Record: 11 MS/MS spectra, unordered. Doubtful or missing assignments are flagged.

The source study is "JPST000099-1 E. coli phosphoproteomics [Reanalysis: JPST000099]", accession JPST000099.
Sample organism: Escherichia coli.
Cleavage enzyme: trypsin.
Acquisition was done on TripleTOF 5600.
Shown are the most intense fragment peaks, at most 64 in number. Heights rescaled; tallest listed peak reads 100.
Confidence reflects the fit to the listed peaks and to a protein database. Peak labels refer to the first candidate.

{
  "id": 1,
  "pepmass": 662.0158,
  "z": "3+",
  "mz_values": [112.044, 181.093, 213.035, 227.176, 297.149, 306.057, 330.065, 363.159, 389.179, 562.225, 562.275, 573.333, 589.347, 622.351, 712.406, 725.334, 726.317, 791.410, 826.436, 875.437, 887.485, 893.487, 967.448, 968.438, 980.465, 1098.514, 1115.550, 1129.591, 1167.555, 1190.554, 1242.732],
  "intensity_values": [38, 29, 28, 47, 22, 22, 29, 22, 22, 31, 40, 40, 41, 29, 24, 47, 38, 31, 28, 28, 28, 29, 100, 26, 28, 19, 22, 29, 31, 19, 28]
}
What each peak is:
  363.159 y6²⁺
  967.448 y8 +EL
  589.347 b5
  826.436 b14²⁺
  887.485 b8-NH3
  1129.591 b10-NH3
Best hit: QPLHIPFAIELYDNEGK
How sure: 0.50
Other possibilities: -

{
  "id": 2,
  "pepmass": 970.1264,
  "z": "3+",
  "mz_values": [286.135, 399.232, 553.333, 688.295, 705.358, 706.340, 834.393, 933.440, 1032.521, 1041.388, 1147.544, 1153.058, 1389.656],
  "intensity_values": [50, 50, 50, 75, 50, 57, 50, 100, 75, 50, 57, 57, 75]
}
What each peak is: nothing assigned
Best hit: no reliable match

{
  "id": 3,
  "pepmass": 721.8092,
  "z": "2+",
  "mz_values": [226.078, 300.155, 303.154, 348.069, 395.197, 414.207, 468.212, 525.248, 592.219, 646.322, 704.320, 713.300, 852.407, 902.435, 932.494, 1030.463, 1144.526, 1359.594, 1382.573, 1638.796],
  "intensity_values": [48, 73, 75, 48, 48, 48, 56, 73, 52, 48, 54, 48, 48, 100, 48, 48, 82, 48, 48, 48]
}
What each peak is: nothing assigned
Best hit: no confident match

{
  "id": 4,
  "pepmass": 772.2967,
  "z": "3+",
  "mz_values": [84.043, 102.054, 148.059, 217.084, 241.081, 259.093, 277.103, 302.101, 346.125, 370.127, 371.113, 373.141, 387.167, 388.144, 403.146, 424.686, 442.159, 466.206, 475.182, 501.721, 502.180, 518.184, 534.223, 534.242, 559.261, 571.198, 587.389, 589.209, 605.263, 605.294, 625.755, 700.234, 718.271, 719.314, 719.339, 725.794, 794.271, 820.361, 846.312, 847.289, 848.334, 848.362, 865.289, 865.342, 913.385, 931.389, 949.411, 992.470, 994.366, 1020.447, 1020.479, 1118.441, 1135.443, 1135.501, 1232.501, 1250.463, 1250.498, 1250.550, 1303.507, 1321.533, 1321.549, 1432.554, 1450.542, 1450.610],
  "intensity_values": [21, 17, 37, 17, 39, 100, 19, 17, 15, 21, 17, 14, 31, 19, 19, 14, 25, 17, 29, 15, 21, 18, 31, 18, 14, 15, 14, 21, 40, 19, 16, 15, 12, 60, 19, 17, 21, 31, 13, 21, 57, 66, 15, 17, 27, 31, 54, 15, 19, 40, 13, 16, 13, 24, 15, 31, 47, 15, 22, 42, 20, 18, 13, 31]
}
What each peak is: nothing assigned
Best hit: no confident match

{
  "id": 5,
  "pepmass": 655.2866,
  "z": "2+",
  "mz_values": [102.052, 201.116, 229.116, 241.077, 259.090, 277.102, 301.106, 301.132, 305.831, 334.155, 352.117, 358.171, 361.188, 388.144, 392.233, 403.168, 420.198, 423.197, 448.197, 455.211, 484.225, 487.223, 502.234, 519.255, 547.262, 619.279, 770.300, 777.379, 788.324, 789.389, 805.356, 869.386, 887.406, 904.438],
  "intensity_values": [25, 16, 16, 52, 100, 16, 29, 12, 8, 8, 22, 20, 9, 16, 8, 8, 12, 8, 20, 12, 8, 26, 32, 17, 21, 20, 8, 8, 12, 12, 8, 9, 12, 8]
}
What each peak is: nothing assigned
Best hit: unassigned

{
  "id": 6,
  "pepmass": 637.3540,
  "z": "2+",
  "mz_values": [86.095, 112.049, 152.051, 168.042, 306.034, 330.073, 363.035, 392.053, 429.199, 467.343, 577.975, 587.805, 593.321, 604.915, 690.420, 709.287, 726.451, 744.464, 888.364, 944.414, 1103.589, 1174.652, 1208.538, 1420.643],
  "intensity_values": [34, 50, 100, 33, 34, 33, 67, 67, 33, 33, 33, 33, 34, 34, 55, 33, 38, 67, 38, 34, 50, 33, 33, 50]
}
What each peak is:
  744.464 y6
  1103.589 y9 +EET
  587.805 y10²⁺ +A
  429.199 b4
  86.095 imm. L/I
Best hit: VAEETPHLIHK
How sure: 0.65
Other possibilities: -

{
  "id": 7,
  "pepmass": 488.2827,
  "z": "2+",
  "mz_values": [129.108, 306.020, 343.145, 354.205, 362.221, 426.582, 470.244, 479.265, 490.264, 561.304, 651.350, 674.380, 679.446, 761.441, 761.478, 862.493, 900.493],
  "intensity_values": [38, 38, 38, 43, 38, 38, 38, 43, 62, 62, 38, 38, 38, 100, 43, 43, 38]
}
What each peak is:
  490.264 y4
  561.304 y5 +A
  674.380 y6 +L
  479.265 precursor-H2O²⁺
Best hit: LTSLADLSR
How sure: 0.80
Other possibilities: -

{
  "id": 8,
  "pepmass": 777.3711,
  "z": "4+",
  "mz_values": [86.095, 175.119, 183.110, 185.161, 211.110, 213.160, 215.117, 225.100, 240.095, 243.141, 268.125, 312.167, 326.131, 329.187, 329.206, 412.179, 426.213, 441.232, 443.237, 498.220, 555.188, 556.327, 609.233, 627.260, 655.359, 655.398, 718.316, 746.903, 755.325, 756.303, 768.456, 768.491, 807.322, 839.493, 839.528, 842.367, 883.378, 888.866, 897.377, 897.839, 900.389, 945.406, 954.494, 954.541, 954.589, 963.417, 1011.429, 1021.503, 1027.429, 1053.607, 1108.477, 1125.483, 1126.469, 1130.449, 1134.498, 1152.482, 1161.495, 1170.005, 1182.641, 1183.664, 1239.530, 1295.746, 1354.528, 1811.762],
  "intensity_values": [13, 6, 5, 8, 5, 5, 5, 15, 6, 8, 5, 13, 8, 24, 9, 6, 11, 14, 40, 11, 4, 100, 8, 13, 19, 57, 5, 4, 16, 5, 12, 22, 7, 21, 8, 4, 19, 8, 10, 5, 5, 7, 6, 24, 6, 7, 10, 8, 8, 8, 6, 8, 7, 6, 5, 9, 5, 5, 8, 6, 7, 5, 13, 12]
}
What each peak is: nothing assigned
Best hit: no peptide assigned

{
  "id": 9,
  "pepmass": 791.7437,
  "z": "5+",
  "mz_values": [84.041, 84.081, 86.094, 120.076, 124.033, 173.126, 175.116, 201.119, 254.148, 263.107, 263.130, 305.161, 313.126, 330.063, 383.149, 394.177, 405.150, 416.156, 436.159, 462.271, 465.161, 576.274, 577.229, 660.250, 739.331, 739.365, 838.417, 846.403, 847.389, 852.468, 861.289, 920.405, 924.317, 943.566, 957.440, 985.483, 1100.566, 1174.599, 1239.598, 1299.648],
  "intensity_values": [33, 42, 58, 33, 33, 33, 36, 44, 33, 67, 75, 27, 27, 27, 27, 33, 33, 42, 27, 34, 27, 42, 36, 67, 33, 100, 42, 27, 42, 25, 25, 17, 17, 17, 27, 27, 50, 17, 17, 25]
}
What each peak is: nothing assigned
Best hit: none found

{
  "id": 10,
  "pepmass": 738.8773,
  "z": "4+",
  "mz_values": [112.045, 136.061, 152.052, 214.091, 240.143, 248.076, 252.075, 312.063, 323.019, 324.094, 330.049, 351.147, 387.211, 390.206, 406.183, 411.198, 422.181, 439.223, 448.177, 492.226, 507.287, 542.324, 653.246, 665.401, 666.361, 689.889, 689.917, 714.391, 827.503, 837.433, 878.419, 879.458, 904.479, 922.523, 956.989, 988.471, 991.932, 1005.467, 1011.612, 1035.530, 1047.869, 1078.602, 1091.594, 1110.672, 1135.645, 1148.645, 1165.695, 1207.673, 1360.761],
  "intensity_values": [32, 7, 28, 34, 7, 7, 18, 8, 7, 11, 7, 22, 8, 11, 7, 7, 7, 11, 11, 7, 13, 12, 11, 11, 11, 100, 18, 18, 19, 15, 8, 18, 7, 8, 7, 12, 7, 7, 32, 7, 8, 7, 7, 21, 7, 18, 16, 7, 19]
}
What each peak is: nothing assigned
Best hit: none found

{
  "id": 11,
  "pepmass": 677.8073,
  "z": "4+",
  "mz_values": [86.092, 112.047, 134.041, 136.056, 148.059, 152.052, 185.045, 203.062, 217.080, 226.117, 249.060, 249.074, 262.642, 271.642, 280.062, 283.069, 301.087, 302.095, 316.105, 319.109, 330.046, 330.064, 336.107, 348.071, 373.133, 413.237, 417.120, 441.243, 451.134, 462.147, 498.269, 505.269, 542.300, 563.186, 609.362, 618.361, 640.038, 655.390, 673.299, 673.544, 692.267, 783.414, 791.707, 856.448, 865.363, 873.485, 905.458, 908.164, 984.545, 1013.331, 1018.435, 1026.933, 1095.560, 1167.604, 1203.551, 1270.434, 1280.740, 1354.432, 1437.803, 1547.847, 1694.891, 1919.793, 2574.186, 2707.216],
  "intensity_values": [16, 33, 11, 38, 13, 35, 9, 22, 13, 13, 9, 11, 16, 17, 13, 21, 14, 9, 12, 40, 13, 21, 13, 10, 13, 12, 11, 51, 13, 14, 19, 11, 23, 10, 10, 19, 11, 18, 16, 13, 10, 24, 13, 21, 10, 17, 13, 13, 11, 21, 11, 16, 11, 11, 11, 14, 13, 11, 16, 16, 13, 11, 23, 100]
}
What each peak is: nothing assigned
Best hit: none found